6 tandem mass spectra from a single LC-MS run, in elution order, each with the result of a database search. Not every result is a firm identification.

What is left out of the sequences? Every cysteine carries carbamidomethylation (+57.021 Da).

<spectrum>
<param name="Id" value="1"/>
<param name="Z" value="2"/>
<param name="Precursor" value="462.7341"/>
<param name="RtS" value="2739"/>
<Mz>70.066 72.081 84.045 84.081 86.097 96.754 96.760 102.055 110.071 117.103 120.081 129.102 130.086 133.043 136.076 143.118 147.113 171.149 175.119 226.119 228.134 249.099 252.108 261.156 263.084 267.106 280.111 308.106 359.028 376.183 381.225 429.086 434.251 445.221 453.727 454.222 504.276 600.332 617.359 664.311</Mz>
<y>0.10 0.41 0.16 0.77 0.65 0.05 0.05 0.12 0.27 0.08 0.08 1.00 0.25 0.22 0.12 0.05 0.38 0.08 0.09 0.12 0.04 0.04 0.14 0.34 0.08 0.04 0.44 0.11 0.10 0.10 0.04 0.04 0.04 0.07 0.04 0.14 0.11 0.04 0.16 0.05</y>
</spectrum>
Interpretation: CFLKDNK (confidence 0.99)
Order taken from the database: C1-F2
Peak annotations: 84.081 is immonium K-NH3; 86.097 is immonium L/I; 120.081 is immonium F; 129.102 is y1-H2O; 130.086 is y1-NH3; 133.043 is a1; 147.113 is y1; 261.156 is y2; 280.111 is a2; 308.106 is b2; 376.183 is y3; 453.727 is precursor-H2O^2+; 454.222 is precursor-NH3^2+; 504.276 is y4; 600.332 is y5-NH3; 617.359 is y5; 664.311 is b5

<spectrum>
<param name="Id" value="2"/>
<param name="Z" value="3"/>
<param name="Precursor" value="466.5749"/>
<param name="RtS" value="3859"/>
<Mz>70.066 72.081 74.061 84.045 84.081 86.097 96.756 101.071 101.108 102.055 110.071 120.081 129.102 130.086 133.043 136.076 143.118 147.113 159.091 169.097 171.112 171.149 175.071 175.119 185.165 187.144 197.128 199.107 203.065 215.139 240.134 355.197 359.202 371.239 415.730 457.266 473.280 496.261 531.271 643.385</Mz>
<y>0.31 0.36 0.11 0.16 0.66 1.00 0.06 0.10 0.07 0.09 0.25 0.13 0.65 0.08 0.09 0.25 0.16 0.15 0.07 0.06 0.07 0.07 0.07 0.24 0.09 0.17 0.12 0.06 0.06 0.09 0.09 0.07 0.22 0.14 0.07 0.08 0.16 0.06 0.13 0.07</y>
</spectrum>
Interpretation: KVACIGSWHPSR (confidence 0.90)
Order taken from the database: K1-W8, P10-S11
Peak annotations: 70.066 is immonium P; 72.081 is immonium V; 84.081 is immonium K-NH3; 86.097 is immonium L/I; 101.108 is a1; 110.071 is immonium H; 133.043 is immonium C(cam); 159.091 is immonium W; 175.119 is y1; 359.202 is y3; 496.261 is y4

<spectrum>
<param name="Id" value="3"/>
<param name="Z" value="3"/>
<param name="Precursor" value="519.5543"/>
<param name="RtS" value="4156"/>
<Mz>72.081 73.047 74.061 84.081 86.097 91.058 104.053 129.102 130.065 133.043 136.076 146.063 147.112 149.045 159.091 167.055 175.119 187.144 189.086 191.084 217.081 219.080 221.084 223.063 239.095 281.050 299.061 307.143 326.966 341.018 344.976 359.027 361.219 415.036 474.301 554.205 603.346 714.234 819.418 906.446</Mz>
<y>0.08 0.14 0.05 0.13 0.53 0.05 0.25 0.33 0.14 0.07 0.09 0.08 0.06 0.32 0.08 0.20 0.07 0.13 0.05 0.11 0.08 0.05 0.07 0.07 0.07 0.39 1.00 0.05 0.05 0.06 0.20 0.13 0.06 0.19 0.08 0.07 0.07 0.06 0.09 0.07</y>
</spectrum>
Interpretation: IKGPCWTCSCCK (confidence 0.90)
Order taken from the database: I1-T7, S9-C10
Peak annotations: 74.061 is y1^2+; 84.081 is immonium K-NH3; 86.097 is immonium L/I; 129.102 is y1-H2O; 133.043 is immonium C(cam); 147.112 is y1; 159.091 is immonium W; 307.143 is y2; 554.205 is y4; 714.234 is y5

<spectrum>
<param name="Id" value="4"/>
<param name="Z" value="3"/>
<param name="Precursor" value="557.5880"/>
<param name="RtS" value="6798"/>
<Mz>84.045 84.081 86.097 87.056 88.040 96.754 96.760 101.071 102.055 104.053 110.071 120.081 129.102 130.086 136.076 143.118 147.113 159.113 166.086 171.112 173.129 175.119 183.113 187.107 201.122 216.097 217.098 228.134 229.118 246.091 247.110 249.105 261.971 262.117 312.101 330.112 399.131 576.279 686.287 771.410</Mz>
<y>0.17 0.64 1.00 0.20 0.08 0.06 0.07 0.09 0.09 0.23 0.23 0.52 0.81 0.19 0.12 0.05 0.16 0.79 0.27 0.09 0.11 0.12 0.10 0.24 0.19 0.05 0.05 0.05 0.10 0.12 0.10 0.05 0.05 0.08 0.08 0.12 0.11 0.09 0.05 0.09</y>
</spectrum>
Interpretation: SVLTNFHGM[Oxidation]SMTSDK (confidence 0.35) / SVLTNFHGMSM[Oxidation]TSDK (confidence 0.25)
Too few site-determining ions to place the modification firmly.
Peak annotations (best match): 84.081 is immonium K-NH3; 86.097 is immonium L/I; 87.056 is immonium N; 88.040 is immonium D; 104.053 is immonium M; 110.071 is immonium H; 120.081 is immonium F; 129.102 is y1-H2O; 130.086 is y1-NH3; 147.113 is y1; 159.113 is a2; 166.086 is y3-H2O^2+; 187.107 is b2; 216.097 is internal TN; 217.098 is y4-NH3^2+; 262.117 is internal NF; 686.287 is y12^2+

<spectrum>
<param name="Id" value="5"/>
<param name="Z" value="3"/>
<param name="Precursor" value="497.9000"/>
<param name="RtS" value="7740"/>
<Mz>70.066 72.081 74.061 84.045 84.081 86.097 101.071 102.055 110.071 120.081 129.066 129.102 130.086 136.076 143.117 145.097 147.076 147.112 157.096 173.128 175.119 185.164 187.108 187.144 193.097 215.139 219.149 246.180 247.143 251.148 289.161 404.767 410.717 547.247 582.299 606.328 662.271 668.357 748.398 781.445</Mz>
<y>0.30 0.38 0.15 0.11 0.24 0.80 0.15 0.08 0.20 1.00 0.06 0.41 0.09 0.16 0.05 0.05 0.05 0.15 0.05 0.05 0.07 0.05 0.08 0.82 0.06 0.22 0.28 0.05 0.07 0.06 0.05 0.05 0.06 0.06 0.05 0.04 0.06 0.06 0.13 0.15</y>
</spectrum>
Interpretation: LHSPFFTDEENR (confidence 0.99)
Order taken from the database: L1-H2, S3-F5, F6-T7
Peak annotations: 70.066 is immonium P; 74.061 is immonium T; 84.045 is immonium E-H2O; 86.097 is immonium L/I; 102.055 is immonium E; 110.071 is immonium H; 120.081 is immonium F; 175.119 is y1; 251.148 is b2; 289.161 is y2; 547.247 is y4; 582.299 is b5; 662.271 is y5

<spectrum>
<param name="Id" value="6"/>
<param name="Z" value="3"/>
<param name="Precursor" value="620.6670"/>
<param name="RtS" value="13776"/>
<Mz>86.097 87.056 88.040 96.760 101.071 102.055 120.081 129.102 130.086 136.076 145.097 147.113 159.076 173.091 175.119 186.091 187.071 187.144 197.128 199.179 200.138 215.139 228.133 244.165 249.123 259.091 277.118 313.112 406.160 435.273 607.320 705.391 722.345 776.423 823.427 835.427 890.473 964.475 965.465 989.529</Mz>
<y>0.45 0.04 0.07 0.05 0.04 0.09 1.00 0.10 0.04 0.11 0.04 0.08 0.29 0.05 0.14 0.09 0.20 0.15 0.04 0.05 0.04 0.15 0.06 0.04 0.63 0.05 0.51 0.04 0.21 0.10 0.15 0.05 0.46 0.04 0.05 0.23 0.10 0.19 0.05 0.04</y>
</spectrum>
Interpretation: DASGVTLNLVNAPDFAKK (confidence 0.90)
Order taken from the database: D1-A2, S3-L9, P13-K17
Peak annotations: 86.097 is immonium L/I; 87.056 is immonium N; 88.040 is a1; 120.081 is immonium F; 129.102 is y1-H2O; 130.086 is y1-NH3; 147.113 is y1; 159.076 is a2; 187.071 is b2; 313.112 is b4-H2O; 705.391 is y6; 776.423 is y7; 890.473 is y8; 989.529 is y9

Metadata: The analysed material came from Trichoplax sp. H2. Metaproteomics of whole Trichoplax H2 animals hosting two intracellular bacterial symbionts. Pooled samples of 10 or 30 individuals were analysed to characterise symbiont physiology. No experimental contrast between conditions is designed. Sample conditions: material: whole animals. Protease for the digest: trypsin. Note that the data were acquired on Q Exactive with HCD fragmentation.